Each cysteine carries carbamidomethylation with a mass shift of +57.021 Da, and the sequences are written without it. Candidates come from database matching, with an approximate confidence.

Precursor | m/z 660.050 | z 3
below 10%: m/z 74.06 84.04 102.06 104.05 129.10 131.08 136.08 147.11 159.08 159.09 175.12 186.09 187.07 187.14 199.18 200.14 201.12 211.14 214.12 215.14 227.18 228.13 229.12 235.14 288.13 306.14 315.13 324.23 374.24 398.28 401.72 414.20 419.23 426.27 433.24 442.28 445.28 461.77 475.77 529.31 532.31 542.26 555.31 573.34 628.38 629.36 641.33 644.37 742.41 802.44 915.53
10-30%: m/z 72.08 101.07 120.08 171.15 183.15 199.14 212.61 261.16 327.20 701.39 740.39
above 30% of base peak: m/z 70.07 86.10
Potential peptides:
- VVQVEGQPIILTGAQAINK (prob. 99%)
Mods: none; Formula: C88H152N24O27; Monoisotopic mass: 1977.1259 Da; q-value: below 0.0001; Protein match: Acetyl-CoA carboxylase/biotin carboxylase (CNAG_05759, J9VTZ1); Location: 1746-1764; Organism: Cryptococcus neoformans; Observed mass: 1977.128 Da
Interpreted peaks:
* 147.11 = y1
* 74.06 = y1++
* 261.16 = y2
* 131.08 = y2++
* 374.24 = y3
* 445.28 = y4
* 573.34 = y5
* 644.37 = y6
* 701.39 = y7
* 802.44 = y8
* 401.72 = y8++
* 915.53 = y9
* 199.14 = b2
* 327.20 = b3
* 426.27 = b4
* 555.31 = b5
* 740.39 = b7
* 129.10 = y1-H2O
* 171.15 = a2
* 398.28 = a4
* 183.15 = int PI-CO
* 186.09 = int GQ
* 187.07 = int EG
* 187.14 = int LT-CO
* 199.18 = int II-CO
* 200.14 = int VQ-CO
* 201.12 = int VE-CO
* 211.14 = int PI
* 215.14 = int LT
* 227.18 = int II
* 228.13 = int VQ
* 229.12 = int VE
* 315.13 = int EGQ
* 324.23 = int PII
* 414.20 = int QVEG
* 70.07 = imm P
* 72.08 = imm V
* 84.04 = imm E-H2O
* 86.10 = imm L/I
* 101.07 = imm Q
* 102.06 = imm E
Looks chimeric with: GTFVEFRNGMVNVSPIGR (3+, m/z 660.67): b2 159.08, y1 175.12, b3 306.14, y4 442.28, y5 529.31, y6 628.38

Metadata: Species: Cryptococcus neoformans VNI. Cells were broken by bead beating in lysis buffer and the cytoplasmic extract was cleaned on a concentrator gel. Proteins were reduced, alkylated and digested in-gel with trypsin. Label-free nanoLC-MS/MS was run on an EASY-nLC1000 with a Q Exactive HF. Conditions of this sample: strain: clinical isolate 2807 (VNI); material: cytoplasmic protein extract of yeast cells; medium: minimal medium. Digestion enzyme: trypsin. Instrument = Q Exactive HF.